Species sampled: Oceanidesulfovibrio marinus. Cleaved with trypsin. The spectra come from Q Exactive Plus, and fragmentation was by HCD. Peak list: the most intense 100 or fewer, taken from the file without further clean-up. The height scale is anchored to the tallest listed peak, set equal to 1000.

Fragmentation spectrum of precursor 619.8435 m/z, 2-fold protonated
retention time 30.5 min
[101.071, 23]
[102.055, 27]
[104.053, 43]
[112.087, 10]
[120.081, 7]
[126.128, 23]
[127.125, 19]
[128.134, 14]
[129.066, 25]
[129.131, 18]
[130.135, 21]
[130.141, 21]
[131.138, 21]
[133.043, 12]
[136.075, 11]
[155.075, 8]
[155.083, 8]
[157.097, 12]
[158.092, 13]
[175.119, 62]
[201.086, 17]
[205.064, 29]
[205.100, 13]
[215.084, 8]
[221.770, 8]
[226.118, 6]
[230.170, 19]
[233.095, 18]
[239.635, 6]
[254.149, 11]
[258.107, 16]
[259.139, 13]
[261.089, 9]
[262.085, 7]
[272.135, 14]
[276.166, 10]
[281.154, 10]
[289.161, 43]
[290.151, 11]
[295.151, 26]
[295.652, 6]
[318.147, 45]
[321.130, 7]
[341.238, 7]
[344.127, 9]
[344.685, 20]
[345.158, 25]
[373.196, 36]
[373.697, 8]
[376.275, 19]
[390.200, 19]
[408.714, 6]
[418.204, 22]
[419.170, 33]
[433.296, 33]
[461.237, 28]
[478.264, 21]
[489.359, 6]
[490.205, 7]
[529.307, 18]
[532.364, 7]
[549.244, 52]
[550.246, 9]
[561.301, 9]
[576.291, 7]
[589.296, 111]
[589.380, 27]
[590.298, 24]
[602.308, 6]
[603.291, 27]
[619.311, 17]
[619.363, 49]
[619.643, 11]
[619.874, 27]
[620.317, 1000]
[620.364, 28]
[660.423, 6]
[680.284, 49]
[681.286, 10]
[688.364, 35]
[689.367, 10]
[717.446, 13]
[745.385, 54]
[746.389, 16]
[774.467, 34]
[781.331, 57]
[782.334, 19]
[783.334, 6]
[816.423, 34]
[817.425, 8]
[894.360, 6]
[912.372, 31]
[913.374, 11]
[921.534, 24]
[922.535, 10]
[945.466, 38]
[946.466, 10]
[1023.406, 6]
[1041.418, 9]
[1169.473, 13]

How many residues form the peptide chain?
Length: 11 residues.

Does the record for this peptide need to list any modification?
Yes, as follows: oxidation on M1 and a TMT 6/10/11-plex tag on K11.

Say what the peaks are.
376.275 y1 +K(+229.16); 433.296 y2 +G; 532.364 y3 +V; 589.380 y4 +G; 660.423 y5 +A; 717.446 y6 +G; 774.467 y7 +G; 921.534 y8 +F; 205.064 b2 +M(+15.99)G; 318.147 b3 +L; 254.149 b3-CH4SO; 290.151 a3; 104.053 immonium M; 120.081 immonium F; 230.170 intact tag; 126.128 reporter ion; 127.125 reporter ion; 128.134 reporter ion; 129.131 reporter ion; 130.135 reporter ion; 130.141 reporter ion; 131.138 reporter ion; 922.535 y8 M+1

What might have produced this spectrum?
M(+15.99)GLFGGAGVGK(+229.16) (prob. 0.99)

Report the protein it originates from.
F0F1 ATP synthase subunit beta (DQK91_23480, A0A6P1ZCF9), residues 71 to 81 (not unique: other genes encoding it, 1).